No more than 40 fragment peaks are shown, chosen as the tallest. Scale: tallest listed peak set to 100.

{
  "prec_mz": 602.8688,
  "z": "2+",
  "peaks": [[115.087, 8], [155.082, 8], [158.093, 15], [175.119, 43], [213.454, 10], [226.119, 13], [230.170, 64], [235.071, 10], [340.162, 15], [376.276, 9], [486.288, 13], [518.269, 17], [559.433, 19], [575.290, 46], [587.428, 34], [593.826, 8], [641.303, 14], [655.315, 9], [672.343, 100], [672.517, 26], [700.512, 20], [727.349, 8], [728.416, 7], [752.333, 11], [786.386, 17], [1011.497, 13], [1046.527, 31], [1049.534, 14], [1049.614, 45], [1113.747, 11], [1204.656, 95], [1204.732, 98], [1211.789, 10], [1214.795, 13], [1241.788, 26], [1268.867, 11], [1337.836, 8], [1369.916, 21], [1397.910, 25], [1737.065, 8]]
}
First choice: (+229.16)-GAQIETK(+229.16) 90%
Mods: a TMT 6/10/11-plex tag on the N-terminus and a TMT 6/10/11-plex tag on K7
Matched intensity: 20%
Bonds covered: 3 of 6
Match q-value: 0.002
Residues whose order the peaks leave open: G1-Q3, I4-E5
Ion assignments:
intact tag 230.170
y1+ 376.276
b3+ 486.288
b5+ 728.416
prec+ 1204.732

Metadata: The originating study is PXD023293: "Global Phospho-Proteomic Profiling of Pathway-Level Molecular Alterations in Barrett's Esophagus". Organism of origin: Homo sapiens. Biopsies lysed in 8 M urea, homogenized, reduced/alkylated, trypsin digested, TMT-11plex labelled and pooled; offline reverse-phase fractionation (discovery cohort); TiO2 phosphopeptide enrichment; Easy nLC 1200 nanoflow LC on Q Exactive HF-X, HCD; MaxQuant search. Recorded for this sample: material: esophageal biopsy; multiplexed: Barrett's esophagus, paired adjacent normal and non-Barrett's control biopsies. The protease used was trypsin. The instrument used was Q Exactive HF-X. Note that fragments of known charge are reported as if singly charged.